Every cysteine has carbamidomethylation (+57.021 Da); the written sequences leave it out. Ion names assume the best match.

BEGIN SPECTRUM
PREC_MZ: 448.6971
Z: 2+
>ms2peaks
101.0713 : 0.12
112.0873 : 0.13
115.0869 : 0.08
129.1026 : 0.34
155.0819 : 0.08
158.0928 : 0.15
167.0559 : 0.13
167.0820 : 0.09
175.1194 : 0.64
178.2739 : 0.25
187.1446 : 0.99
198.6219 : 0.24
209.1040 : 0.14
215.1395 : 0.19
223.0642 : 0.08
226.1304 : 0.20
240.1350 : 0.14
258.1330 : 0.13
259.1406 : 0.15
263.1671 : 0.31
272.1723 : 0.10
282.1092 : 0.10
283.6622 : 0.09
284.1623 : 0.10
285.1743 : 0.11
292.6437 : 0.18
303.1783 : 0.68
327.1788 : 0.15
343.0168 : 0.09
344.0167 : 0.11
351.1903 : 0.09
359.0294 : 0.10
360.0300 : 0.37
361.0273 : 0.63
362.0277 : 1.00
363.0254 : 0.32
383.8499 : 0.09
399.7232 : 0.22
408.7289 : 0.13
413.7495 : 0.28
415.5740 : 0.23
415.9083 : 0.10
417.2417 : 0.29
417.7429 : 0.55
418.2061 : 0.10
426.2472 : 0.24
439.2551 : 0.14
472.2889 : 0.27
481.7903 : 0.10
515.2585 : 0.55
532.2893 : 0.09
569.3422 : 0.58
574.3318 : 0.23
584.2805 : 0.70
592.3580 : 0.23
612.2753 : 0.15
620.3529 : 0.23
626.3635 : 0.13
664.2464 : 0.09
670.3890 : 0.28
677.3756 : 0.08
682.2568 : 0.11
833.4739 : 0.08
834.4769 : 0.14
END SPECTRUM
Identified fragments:
m/z 175.1194: y1
m/z 303.1783: y2
m/z 418.2061: y3
m/z 515.2585: y4
m/z 258.1330: y4^2
m/z 682.2568: y5
m/z 215.1395: b2
m/z 158.0928: y1-NH3
m/z 584.2805: y5-H3PO4
m/z 664.2464: y5-H2O
m/z 292.6437: y5-H3PO4^2
m/z 284.1623: b3-H3PO4
m/z 187.1446: a2
m/z 101.0713: immonium Q
m/z 112.0873: immonium R-NH3
Best candidate: TLS[Phospho]PDQR
Estimated confidence: near certain
PTMs: phosphorylation on S3
Calculated mass: 895.3801 Da
Bonds covered: 5 of 6
Neutral mass: 895.380 Da
Residues whose order the peaks leave open: T1-L2

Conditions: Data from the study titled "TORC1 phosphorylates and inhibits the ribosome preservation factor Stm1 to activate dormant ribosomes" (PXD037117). Species in the dataset: Saccharomyces cerevisiae and Homo sapiens. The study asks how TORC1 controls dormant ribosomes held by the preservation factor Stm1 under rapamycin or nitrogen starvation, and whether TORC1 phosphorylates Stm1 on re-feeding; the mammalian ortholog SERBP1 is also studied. The sample: extract: phosphopeptides (Fe(III)-IMAC enrichment). The instrument was Orbitrap Fusion Lumos.